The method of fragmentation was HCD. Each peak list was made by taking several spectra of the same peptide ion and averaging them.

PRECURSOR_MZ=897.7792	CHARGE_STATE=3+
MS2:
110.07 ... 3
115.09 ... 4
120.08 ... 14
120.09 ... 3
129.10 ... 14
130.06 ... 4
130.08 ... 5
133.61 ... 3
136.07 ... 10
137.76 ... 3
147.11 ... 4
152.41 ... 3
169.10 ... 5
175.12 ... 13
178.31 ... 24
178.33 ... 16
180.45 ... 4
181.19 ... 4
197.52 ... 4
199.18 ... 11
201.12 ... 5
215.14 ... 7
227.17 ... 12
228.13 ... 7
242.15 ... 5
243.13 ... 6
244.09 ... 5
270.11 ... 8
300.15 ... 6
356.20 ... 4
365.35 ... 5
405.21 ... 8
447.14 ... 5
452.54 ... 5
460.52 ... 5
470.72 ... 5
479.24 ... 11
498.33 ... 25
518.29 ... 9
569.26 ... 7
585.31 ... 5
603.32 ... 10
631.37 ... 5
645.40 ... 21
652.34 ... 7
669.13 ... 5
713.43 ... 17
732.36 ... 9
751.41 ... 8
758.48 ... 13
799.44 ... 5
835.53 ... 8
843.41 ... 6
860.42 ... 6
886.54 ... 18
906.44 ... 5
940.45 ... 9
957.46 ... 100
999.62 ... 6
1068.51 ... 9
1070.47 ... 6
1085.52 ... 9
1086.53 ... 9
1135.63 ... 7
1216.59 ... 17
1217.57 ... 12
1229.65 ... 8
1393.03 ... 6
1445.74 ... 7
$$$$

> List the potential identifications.
IGSFLLQTLNEMQMQPQEQQTAR
How sure: secure

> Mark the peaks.
120.08: imm. F | 175.12: y1 | 405.21: b4 | 470.72: y8-NH3++ | 479.24: y8++ | 518.29: b5 | 585.31: y5-H2O | 603.32: y5 | 631.37: b6 | 732.36: y6 | 843.41: y7-NH3 | 860.42: y7 | 940.45: y8-NH3 | 957.46: y8 | 1068.51: y9-NH3 | 1085.52: y9 | 1086.53: y9 isotope | 1216.59: y10 | 1217.57: y20++

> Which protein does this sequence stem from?
Uncharacterized HTH-type transcriptional regulator YijO (yijO, P32677), residues 121 to 143.

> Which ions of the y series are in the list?
y1, y5, y6, y7, y8, y9, y10 and y20.

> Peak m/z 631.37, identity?
It is b6 at m/z 631.37: the first 6 residues (IGSFLL), charge 1+.

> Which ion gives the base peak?
The identity of the m/z 957.46 peak is y8: the last 8 residues (PQEQQTAR), charge 1+.